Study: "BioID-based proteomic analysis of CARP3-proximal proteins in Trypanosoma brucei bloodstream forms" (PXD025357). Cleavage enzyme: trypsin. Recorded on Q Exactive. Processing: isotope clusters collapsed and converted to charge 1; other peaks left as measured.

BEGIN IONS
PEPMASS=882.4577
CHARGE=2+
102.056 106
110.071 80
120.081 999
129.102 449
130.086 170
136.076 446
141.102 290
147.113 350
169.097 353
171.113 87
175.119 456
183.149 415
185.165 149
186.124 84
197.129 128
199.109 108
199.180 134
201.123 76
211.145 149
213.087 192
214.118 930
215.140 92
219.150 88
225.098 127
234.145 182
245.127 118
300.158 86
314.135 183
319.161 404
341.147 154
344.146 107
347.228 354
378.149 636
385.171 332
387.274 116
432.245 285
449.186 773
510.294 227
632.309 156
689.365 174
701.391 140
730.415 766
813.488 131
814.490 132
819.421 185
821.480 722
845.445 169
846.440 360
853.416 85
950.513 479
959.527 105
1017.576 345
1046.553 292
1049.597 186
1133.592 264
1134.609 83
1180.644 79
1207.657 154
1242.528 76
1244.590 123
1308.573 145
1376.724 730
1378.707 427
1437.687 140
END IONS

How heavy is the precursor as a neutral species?
1762.901 Da, calculated as (m/z − 1.00728) × 2.

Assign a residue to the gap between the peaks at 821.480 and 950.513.
The gap equals 129.033 and corresponds to glutamate (E), which has a residue mass of 129.043.

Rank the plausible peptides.
GGVLDDGTVEPTLYLSK (99%)

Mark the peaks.
214.118 is b3; 821.480 is y7; 950.513 is y8; 129.102 is y1-H2O; 136.076 is imm Y; 347.228 is y3; 147.113 is y1; 1133.592 is y10-NH3; 510.294 is y4; 1049.597 is y9; 234.145 is y2; 130.086 is y1-NH3; 845.445 is y16-NH3^2; 1207.657 is y11; 344.146 is internal LDD; 102.056 is imm E; 186.124 is a3

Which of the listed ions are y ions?
y1, y2, y3, y4, y7, y8, y9 and y11.

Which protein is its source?
Uncharacterized protein (Tb11.01.3190, Q383E0), residues 307 to 323.

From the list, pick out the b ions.
b3.

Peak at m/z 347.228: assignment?
Ion y3 is the peak at m/z 347.228: the last 3 residues (LSK), charge 1+.